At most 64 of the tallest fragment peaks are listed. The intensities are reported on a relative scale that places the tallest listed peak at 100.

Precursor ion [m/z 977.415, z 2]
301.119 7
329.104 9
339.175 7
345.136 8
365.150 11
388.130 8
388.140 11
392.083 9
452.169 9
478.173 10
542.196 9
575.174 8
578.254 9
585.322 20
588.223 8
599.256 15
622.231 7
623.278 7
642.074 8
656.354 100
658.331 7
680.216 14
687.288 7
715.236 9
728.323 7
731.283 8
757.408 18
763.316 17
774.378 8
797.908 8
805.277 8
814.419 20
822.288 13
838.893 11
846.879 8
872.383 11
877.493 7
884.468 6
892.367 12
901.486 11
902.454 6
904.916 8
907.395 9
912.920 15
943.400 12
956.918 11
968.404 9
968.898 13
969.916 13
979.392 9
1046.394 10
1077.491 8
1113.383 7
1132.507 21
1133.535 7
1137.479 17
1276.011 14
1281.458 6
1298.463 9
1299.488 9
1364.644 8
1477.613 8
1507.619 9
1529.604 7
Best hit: GN(deam)SSMDSAAGC(pam)SGTPPIC(pam)R
Confidence in the match: 0.80
Close rivals: none
Interpreted peaks: 329.10 -> b4-H2O, 575.17 -> b6-H2O, 656.35 -> y5, 680.22 -> b7, 757.41 -> y6, 805.28 -> b9-NH3, 814.42 -> y7, 822.29 -> b9, 968.40 -> precursor-H2O++, 968.90 -> precursor-NH3++, 1132.51 -> y10, 1281.46 -> b14-NH3, 1298.46 -> b14

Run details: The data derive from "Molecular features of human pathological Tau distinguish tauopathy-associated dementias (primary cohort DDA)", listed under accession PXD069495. Sample from Homo sapiens. Pathological Tau was isolated from post-mortem brains of people with different tauopathies (Alzheimer disease, familial AD, chronic traumatic encephalopathy, corticobasal degeneration, Pick's disease, progressive supranuclear palsy, dementia with Lewy bodies) and healthy controls to map disease-specific post-translational modifications. This subset holds data-dependent acquisition runs of sarkosyl-insoluble Tau fractions from Alzheimer disease and chronic traumatic encephalopathy cases. Conditions of this sample: material: cerebral cortex; clinical group: chronic traumatic encephalopathy; extract: sarkosyl-insoluble fraction. Proteins were subjected to digestion with trypsin. The mass spectrometer was timsTOF Pro.